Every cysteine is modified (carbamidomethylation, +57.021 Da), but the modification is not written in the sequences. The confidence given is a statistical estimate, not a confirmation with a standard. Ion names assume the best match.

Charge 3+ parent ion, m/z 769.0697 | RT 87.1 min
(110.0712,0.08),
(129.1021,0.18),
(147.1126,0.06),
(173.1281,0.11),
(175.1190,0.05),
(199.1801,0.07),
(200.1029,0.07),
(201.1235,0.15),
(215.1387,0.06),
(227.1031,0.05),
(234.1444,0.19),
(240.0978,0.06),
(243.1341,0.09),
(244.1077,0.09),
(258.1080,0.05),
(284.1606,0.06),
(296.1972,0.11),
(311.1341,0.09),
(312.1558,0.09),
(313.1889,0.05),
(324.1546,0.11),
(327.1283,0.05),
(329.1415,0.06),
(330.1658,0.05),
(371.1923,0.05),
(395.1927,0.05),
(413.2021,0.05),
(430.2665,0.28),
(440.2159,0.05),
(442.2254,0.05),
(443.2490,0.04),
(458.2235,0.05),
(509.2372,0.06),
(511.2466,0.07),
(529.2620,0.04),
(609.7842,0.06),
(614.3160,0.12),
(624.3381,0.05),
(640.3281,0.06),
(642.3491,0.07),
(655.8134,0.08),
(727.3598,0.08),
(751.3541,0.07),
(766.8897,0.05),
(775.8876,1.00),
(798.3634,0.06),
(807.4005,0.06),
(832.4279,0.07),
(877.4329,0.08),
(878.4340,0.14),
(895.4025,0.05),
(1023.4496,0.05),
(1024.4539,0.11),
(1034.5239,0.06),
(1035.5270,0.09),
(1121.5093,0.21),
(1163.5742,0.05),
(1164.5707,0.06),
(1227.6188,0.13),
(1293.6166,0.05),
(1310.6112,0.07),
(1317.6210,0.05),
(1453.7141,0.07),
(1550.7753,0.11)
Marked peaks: y1 +K = 147.1126, y2 +S = 234.1444, y4 +PV = 430.2665, y11 = 1227.6188, y11++ = 614.3160, y13 +PE = 1453.7141, y13++ = 727.3598, y14 +P = 1550.7753, y14++ = 775.8876, y15++ +L = 832.4279, b2 +LS = 201.1235, b4 +LE = 443.2490, b6 +QA = 642.3491, y1-H2O = 129.1021, y14-H2O++ = 766.8897, b3-H2O = 296.1972, b6-H2O = 624.3381, a2 = 173.1281, int(QA) = 200.1029, int(LE-CO) = 215.1387, int(PE) = 227.1031, int(EQ-H2O) = 240.0978, int(LE) = 243.1341, int(EQ) = 258.1080, int(PVS) = 284.1606, int(SLE-H2O) = 312.1558, int(QAL) = 313.1889, int(PPE) = 324.1546, int(SLE) = 330.1658, int(LEQ) = 371.1923, int(EPVS) = 413.2021, int(SLEQ) = 458.2235
Peptide: LSLEQALPPEPKEENAEPVSK
Certainty: highly likely, 90%
PTMs: none
Mass error: +1.0 ppm
Intensity explained: 63%
Protein match: FAS-associated factor 1 (Faf1, P54731)
Position in protein: 554-574
Taxon: Mus musculus
Measured neutral mass: 2304.187 Da
Stretches of unproven order: L1-S2, L3-E4, Q5-A6, P9-E10, P11-E17, P18-V19

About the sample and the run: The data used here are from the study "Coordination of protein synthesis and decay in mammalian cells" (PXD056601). This one is from Mus musculus. Proteolytic enzyme: trypsin. Spectra were acquired by HCD fragmentation; the instrument was Orbitrap Exploris 480.